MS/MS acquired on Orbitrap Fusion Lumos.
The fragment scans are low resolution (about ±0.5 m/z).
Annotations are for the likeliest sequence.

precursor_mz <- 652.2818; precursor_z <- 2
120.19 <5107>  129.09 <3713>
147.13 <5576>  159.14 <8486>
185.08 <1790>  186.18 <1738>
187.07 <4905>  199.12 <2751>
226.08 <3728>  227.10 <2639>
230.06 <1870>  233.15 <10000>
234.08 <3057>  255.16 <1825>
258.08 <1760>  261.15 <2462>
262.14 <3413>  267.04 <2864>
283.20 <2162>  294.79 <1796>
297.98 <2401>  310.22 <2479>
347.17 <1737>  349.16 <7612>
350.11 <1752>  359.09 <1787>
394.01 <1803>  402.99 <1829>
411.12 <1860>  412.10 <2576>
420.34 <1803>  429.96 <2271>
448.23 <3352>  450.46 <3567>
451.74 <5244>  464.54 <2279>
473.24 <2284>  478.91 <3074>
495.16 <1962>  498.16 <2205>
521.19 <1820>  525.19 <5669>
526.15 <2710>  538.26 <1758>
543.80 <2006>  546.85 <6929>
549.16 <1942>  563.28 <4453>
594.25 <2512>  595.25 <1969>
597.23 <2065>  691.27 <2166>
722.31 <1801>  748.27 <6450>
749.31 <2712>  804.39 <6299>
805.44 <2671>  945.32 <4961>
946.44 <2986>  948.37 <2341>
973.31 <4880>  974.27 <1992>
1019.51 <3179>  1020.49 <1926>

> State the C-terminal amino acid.
K (lysine).

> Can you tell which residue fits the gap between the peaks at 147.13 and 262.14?
The match is aspartate (D): gap 115.01, residue mass 115.03.

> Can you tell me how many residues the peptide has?
The peptide is 11 residues long.

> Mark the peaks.
y1 +K 147.13, y2 +D 262.14, y3 +S 349.16, y4 +V 448.23, y5 +D 563.28, y6 +Q 691.27, y7 +G 748.27, b2 +LF 261.15, y1-H2O 129.09, y9-H3PO4²⁺ 473.24, y10-H3PO4²⁺ 546.85, b4-H2O 538.26, a2 233.15, immonium F 120.19, y3 M+1 350.11, y7 M+1 749.31

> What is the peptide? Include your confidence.
  LFS[+79.9663]QGQDVSDK (confidence 0.99)

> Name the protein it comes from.
Afadin (Afdn, Q9QZQ1), residues 1793 to 1803.

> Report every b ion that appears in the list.
b2.

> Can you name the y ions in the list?
y1, y2, y3, y4, y5, y6 and y7.

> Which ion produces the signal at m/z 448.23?
Peak m/z 448.23 -> y4: the last 4 residues (VSDK), charge 1+.